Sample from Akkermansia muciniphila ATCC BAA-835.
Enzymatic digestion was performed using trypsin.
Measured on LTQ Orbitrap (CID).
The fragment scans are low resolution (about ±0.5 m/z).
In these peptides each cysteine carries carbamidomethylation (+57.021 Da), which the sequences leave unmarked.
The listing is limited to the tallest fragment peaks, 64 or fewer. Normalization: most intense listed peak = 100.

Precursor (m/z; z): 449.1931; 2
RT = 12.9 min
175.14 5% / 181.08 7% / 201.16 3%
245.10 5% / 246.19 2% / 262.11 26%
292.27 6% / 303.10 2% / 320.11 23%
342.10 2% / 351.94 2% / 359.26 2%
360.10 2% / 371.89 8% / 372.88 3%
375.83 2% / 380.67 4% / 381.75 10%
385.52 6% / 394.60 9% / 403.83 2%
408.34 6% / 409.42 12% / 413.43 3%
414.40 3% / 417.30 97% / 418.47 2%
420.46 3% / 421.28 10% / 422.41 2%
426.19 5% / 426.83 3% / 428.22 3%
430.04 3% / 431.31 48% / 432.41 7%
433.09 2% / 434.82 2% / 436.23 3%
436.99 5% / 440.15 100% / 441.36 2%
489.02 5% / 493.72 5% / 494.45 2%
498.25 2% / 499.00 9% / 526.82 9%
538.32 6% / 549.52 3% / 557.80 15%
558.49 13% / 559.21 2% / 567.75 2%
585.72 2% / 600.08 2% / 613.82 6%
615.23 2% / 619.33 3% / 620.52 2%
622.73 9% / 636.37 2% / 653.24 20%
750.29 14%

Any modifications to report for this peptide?
Yes. Mods: oxidation on M1.

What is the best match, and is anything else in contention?
M[+15.9949]PDEFSR (confidence 99%)

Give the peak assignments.
p-18^2 at 440.15, y2 at 262.11, y5 at 653.24, y6 at 750.29, y3 at 409.42, y4 at 538.32, b4 at 489.02, y1 at 175.14

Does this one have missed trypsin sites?
None present.